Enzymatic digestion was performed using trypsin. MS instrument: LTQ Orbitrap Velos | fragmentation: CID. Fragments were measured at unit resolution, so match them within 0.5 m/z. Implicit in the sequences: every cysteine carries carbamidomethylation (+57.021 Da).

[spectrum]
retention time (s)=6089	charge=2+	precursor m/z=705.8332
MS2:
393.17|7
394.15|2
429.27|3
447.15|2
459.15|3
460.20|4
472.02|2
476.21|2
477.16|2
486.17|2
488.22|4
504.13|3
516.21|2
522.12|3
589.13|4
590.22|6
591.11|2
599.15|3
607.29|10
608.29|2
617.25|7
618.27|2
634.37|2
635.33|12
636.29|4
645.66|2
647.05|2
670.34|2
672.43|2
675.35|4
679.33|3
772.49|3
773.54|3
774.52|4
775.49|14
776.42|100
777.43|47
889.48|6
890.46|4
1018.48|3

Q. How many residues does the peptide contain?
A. Its length is 12 residues.

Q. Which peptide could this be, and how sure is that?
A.
  YGGDEIPYSPFR(+10) 99%

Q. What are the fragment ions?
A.
* 429.27 = y3
* 516.21 = y4
* 679.33 = y5
* 776.42 = y6
* 889.48 = y7
* 1018.48 = y8
* 393.17 = b4
* 522.12 = b5
* 635.33 = b6
* 504.13 = b5-H2O
* 617.25 = b6-H2O
* 607.29 = a6
* 394.15 = b4 13C
* 636.29 = b6 13C
* 777.43 = y6 13C
* 890.46 = y7 13C

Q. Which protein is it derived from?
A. Filamin-C (FLNC, Q14315), residues 1616 to 1627.

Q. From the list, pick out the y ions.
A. y3, y4, y5, y6, y7 and y8.